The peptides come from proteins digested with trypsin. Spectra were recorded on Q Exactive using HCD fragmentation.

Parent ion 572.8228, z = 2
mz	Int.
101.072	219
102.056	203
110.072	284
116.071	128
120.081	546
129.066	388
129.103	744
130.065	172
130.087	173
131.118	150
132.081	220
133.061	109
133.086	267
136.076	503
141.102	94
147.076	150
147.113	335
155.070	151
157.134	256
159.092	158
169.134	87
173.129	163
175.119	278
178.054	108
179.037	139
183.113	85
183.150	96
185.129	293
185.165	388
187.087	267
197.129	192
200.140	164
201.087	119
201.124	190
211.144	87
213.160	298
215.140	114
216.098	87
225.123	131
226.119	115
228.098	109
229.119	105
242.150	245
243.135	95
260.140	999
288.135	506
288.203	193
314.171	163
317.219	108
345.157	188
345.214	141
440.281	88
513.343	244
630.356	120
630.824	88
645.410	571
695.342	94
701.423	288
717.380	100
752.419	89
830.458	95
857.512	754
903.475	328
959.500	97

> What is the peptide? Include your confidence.
TWGVSTPVAVK (near certain)

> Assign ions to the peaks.
147.113 [y1]; 317.219 [y3]; 513.343 [y5]; 701.423 [y7]; 857.512 [y9]; 288.135 [b2]; 345.157 [b3]; 129.103 [y1-H2O]; 130.087 [y1-NH3]; 260.140 [a2]; 159.092 [W immonium]

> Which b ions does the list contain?
b2 and b3.